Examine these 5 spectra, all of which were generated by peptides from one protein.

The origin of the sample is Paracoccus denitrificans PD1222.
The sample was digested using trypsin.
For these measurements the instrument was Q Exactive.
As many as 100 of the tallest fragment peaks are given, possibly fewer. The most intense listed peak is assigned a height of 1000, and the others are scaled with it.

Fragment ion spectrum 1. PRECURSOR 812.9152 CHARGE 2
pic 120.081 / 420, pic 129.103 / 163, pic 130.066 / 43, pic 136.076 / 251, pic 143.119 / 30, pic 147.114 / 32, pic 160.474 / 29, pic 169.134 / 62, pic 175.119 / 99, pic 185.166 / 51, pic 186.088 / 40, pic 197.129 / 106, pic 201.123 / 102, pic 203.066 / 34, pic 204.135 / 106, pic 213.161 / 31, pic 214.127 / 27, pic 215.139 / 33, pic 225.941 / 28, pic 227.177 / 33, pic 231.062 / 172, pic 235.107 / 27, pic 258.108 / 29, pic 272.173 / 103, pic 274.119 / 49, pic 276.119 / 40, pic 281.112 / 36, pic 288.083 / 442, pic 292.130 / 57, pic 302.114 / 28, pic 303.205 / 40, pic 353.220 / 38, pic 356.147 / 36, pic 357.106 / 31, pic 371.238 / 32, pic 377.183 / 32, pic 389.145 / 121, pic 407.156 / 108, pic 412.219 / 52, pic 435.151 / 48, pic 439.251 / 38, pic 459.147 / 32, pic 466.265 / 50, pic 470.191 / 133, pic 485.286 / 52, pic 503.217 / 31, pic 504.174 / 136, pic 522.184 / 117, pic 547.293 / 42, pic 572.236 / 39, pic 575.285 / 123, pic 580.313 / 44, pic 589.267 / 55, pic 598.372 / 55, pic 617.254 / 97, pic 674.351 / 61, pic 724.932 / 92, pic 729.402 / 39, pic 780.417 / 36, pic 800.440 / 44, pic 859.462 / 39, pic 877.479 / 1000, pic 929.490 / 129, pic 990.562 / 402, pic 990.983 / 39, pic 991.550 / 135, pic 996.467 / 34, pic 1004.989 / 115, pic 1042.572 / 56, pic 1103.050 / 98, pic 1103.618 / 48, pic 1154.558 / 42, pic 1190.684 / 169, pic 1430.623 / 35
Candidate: DDGFSILPSLNYVGK (99%)
Fragment ions:
120.081 F immonium
129.103 y1-H2O
136.076 Y immonium
147.114 y1
201.123 int SI
203.066 a2
204.135 y2
227.177 int IL
231.062 b2
235.107 int FS
274.119 int GFS-H2O
288.083 b3
292.130 int GFS
303.205 y3
377.183 int NYV
407.156 a4
412.219 int PSLN
435.151 b4
466.265 y4
504.174 b5-H2O
522.184 b5
575.285 int PSLNY
580.313 y5
617.254 b6-H2O
674.351 int PSLNYV
780.417 y7
859.462 y8-H2O
877.479 y8
990.562 y9
1190.684 y11

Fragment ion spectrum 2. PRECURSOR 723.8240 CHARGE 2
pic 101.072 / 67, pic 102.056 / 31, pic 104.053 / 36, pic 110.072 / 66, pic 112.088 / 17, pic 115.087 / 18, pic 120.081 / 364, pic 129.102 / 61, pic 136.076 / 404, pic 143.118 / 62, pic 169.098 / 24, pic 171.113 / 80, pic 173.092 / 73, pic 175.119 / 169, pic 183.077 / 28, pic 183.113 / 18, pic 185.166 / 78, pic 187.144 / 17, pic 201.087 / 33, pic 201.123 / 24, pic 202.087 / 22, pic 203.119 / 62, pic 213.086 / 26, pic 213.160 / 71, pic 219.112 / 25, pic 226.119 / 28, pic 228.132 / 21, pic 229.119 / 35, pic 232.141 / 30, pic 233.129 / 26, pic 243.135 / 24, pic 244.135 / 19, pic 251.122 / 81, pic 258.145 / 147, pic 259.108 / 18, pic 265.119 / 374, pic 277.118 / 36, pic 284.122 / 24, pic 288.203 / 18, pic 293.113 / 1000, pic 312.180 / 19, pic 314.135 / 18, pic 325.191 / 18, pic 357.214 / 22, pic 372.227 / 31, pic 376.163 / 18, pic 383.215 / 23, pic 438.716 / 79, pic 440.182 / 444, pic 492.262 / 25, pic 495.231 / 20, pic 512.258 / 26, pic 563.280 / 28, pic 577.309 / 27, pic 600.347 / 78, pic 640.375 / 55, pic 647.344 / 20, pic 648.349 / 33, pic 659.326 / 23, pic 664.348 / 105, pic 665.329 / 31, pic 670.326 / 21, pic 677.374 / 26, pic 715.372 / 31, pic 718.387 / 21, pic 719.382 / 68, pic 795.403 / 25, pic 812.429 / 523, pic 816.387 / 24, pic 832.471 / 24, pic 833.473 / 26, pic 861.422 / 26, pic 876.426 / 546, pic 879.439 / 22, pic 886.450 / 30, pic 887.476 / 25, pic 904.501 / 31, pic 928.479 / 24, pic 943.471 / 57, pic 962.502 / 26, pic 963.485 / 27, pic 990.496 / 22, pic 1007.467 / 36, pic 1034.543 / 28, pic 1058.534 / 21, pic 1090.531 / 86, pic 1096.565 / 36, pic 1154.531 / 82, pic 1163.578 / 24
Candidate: YEFMPDTALM(+15.99)GR (99%)
Fragment ions:
102.056 E immonium
104.053 M immonium
112.088 R-NH3 immonium
120.081 F immonium
136.076 Y immonium
173.092 int TA
175.119 y1
213.086 int PD
232.141 y2
259.108 int EF-H2O
265.119 a2
277.118 int EF
293.113 b2
314.135 int PDT
438.716 y8++
440.182 b3
492.262 y4
495.231 y9-H2O++
600.347 y6-CH4SO
664.348 y6
715.372 y7-CH4SO
812.429 y8-CH4SO
876.426 y8
943.471 y9-CH4SO
1007.467 y9
1090.531 y10-CH4SO
1154.531 y10

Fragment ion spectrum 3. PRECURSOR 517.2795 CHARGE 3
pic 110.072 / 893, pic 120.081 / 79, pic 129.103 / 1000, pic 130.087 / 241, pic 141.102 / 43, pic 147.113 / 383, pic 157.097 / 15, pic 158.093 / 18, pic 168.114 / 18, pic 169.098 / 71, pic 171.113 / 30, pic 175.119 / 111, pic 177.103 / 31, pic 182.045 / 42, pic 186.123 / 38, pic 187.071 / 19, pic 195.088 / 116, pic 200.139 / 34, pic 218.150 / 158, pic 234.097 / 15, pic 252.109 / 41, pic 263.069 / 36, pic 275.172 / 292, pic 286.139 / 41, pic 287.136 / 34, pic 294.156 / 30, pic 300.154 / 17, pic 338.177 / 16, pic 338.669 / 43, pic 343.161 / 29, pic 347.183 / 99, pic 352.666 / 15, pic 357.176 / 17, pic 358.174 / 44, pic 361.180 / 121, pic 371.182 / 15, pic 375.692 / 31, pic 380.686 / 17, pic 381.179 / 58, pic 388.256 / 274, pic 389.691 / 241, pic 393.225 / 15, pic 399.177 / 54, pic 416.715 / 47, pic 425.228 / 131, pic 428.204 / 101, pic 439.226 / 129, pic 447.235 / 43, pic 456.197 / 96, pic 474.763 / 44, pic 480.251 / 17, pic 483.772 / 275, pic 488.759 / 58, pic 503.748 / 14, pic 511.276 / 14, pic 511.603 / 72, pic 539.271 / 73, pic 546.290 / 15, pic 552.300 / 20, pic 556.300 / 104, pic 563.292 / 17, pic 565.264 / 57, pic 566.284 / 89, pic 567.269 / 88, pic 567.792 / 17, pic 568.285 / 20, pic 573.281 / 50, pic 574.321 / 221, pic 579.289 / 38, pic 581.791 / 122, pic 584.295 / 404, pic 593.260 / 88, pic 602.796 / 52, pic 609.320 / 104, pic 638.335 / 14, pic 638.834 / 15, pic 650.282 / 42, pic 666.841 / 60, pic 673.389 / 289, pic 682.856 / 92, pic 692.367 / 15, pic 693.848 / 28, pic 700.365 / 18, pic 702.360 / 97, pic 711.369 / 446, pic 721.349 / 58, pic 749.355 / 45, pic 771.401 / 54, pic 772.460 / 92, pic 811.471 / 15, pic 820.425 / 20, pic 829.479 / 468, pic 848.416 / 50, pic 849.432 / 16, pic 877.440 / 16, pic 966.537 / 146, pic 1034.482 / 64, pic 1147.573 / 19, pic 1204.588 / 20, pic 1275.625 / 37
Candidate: KGFGGHHGVVGELGAK (99%)
Fragment ions:
110.072 H immonium
120.081 F immonium
129.103 y1-H2O
130.087 y1-NH3
147.113 y1
157.097 int GV
158.093 b3-H2O++
168.114 b2-H2O
169.098 b2-NH3
171.113 int LG
186.123 b2
187.071 int GE
195.088 int GH
200.139 y2-H2O
218.150 y2
252.109 int GGH
275.172 y3
286.139 int VGE
294.156 int HGV
300.154 int GEL
352.666 b7-NH3++
357.176 int GELG
361.180 b7++
380.686 b8-H2O++
381.179 b8-NH3++
388.256 y4
389.691 b8++
393.225 int HGVV
399.177 int FGGH
439.226 b9++
447.235 b5
474.763 y10-H2O++
480.251 b10-NH3++
483.772 y10++
488.759 b10++
511.276 parent-H2O+++
511.603 parent-NH3+++
552.300 y11++
556.300 a6
566.284 b6-H2O
567.269 b6-NH3
573.281 b12-NH3++
574.321 y6
581.791 b12++
584.295 b6
609.320 y13++
638.335 b13++
638.834 b13++ M+1
666.841 b14++
673.389 y7
682.856 y14++
693.848 b15-NH3++
702.360 b15++
711.369 y15++
721.349 b7
772.460 y8
811.471 y9-H2O
829.479 y9
877.440 b9
966.537 y10

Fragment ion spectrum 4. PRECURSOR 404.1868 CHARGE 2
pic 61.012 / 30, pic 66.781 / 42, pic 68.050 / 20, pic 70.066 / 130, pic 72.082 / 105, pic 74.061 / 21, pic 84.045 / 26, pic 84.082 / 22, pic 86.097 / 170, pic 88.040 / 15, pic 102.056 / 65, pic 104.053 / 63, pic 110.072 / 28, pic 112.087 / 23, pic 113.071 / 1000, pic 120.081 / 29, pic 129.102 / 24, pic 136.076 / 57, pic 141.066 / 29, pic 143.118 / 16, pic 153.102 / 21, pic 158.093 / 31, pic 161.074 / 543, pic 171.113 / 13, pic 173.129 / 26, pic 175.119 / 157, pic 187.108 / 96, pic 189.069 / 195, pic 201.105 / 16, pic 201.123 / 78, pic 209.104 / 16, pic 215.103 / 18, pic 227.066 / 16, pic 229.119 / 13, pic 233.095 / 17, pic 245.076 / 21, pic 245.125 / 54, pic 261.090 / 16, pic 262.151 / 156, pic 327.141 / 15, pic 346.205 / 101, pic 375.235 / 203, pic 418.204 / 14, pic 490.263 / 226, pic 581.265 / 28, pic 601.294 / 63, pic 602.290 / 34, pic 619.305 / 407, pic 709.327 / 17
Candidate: GMEDISR (99%)
Fragment ions:
84.045 E-H2O immonium
86.097 L/I immonium
88.040 D immonium
102.056 E immonium
104.053 M immonium
112.087 R-NH3 immonium
158.093 y1-NH3
161.074 a2
173.129 int IS-CO
175.119 y1
189.069 b2
201.123 int IS
227.066 int ED-H2O
229.119 int DI
233.095 int ME-CO
245.076 int ED
245.125 y2-NH3
261.090 int ME
262.151 y2
375.235 y3
490.263 y4
601.294 y5-H2O
619.305 y5

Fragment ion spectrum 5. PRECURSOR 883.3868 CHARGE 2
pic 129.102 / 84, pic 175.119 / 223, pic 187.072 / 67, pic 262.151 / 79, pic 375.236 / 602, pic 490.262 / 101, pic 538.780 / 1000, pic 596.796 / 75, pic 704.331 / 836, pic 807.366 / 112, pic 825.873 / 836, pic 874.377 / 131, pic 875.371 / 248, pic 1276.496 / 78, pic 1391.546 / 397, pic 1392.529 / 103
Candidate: DAGDSEDLRGMEDISR (99%)
Fragment ions:
175.119 y1
187.072 b2
262.151 y2
375.236 y3
490.262 y4
538.780 y9++
704.331 y12++
807.366 y7
825.873 y15++
874.377 parent-H2O++
1391.546 b13

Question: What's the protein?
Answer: MltA-interacting MipA family protein (Pden_1748, A1B2V1).

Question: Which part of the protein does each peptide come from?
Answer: DDGFSILPSLNYVGK (66-80), DAGDSEDLRGMEDISR (82-97), GMEDISR (91-97), KGFGGHHGVVGELGAK (120-135), YEFMPDTALMGR (195-206).

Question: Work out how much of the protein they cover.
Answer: They cover 59 of 242 residues (24%).